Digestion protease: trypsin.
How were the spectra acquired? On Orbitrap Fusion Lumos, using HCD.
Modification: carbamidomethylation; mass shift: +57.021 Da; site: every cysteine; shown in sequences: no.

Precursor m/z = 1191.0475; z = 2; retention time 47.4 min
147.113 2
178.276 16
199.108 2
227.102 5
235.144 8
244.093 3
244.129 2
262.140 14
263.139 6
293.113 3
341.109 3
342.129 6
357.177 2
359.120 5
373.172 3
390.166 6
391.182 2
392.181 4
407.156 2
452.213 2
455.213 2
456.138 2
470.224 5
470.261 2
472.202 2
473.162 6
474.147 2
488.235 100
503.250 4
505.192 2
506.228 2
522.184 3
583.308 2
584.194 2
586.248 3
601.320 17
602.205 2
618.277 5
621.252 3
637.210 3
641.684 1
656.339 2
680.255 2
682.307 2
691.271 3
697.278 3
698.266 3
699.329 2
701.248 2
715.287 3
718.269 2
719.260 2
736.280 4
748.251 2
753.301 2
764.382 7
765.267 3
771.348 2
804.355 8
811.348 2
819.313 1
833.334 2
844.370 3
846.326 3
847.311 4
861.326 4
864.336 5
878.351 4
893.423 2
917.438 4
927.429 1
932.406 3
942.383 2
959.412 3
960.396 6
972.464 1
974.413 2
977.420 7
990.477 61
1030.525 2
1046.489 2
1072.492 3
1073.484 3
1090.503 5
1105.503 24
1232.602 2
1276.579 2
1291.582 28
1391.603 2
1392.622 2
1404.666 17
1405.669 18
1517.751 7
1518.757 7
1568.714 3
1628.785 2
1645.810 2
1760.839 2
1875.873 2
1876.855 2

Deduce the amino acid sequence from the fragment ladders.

Precursor m/z 1191.0475, charge 2+, neutral mass 2380.080 Da.

y ions, from the C-terminus, starting at water plus a proton (19.018):
y1 147.113: +128.095 = K
y2 262.140: +115.027 = D
y3 391.182: +129.042 = E
y4 488.235: +97.053 = P
y5 601.320: +113.085 = L/I
y6 764.382: +163.062 = Y
y7 893.423: +129.041 = E
y8 990.477: +97.054 = P
y9 1105.503: +115.026 = D
y10 1291.582: +186.079 = W
y11 1404.666: +113.084 = L/I
y12 1517.751: +113.085 = L/I
y13 1645.810: +128.059 = Q
y14 1760.839: +115.029 = D
y15 1875.873: +115.034 = D
Taking the last y ion from MH+ leaves 505.21 = a stretch of undetermined residues

The b-ion series, read from the N-terminus, with a start of 1.007 (one proton):
b2 263.139: +262.132 = perhaps V + Y (order unknown)
b3 392.181: +129.042 = E
b4 506.228: +114.047 = N
b5 621.252: +115.024 = D
b6 736.280: +115.028 = D
b7 864.336: +128.056 = Q
b8 977.420: +113.084 = L/I
b9 1090.503: +113.083 = L/I
b10 1276.579: +186.076 = W
b11 1391.603: +115.024 = D

Putting the steps together: (262.132 Da)ENDDQLLWDPEYLPEDK. This is not a full sequence. L = Leu or Ile.

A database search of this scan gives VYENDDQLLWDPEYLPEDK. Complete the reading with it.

262.132: VY, 262.132 by calculation
Its calculated mass is 2380.075 Da, and the precursor gives 2380.080.

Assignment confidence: very high, 99%
What each peak is:
- y1, 147.113
- y2, 262.140
- y3, 391.182
- y4, 488.235
- y5, 601.320
- y6, 764.382
- y7, 893.423
- y8, 990.477
- y9, 1105.503
- y10, 1291.582
- y11, 1404.666
- y12, 1517.751
- y13, 1645.810
- y14, 1760.839
- y15, 1875.873
- b2, 263.139
- b3, 392.181
- b4, 506.228
- b5, 621.252
- b6, 736.280
- b7, 864.336
- b8, 977.420
- b9, 1090.503
- b10, 1276.579
- b11, 1391.603
- y2-H2O, 244.129
- y3-H2O, 373.172
- y4-H2O, 470.224
- y5-H2O, 583.308
- y8-H2O, 972.464
- y13-NH3, 1628.785
- b6-H2O, 718.269
- b7-H2O, 846.326
- b7-NH3, 847.311
- b8-H2O, 959.412
- b8-NH3, 960.396
- b9-H2O, 1072.492
- b9-NH3, 1073.484
- a2, 235.144
- internal PE-CO, 199.108
- internal PE, 227.102
- internal EN, 244.093
- internal YE, 293.113
- internal END-H2O, 341.109
- internal DPE, 342.129
- internal DQL, 357.177
- internal END, 359.120
- internal PEY, 390.166
- internal YEN, 407.156
- internal LPED, 455.213
- internal DQLL, 470.261
- internal DDQL, 472.202
- internal NDDQ, 473.162
- internal ENDD, 474.147
- internal PEYL, 503.250
- internal DPEY, 505.192
- internal YEND, 522.184
- y11 iso1, 1405.669
- y12 iso1, 1518.757